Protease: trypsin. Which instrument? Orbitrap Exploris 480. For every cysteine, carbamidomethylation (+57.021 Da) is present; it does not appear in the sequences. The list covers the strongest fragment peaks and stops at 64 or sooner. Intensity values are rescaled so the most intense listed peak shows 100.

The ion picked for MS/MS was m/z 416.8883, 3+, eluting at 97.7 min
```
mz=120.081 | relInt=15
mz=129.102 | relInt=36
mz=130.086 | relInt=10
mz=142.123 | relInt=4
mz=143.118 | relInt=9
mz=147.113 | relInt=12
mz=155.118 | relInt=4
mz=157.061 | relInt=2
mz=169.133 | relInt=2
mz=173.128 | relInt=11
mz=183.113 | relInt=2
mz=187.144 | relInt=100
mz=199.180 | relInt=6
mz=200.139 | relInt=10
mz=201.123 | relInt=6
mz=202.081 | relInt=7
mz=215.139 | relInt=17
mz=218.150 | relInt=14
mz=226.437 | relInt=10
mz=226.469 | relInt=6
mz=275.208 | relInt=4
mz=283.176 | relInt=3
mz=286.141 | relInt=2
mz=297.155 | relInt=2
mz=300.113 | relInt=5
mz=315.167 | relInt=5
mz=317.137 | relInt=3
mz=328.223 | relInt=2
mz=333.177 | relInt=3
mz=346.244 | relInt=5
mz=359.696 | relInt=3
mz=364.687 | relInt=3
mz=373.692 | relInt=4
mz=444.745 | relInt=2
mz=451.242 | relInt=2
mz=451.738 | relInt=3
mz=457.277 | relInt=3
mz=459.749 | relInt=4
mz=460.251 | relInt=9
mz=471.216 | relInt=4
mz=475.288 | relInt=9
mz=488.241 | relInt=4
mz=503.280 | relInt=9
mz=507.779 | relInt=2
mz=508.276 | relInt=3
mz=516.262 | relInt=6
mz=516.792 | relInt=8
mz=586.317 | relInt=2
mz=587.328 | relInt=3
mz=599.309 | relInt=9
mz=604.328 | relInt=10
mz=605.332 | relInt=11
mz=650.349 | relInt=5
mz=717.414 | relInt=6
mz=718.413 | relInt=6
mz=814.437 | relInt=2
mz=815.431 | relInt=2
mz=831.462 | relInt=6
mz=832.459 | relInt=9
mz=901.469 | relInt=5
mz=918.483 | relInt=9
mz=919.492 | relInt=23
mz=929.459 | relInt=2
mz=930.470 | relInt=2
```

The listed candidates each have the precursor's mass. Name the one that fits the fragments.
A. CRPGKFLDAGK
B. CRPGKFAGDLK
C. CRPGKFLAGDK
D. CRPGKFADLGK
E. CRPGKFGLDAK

E, CRPGKFGLDAK.

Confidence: firm, 99%
Marked peaks:
m/z 120.08: imm. F
m/z 129.10: y1-H2O
m/z 130.09: y1-NH3
m/z 147.11: y1
m/z 200.14: y2-H2O
m/z 201.12: y2-NH3
m/z 218.15: y2
m/z 283.18: int. PGK
m/z 286.14: int. GLD
m/z 300.11: b2-NH3
m/z 315.17: y3-H2O
m/z 317.14: b2
m/z 333.18: y3
m/z 364.69: b6-H2O²⁺
m/z 373.69: b6²⁺
m/z 471.22: b4
m/z 503.28: y5
m/z 516.26: b9²⁺
m/z 599.31: b5
m/z 650.35: y6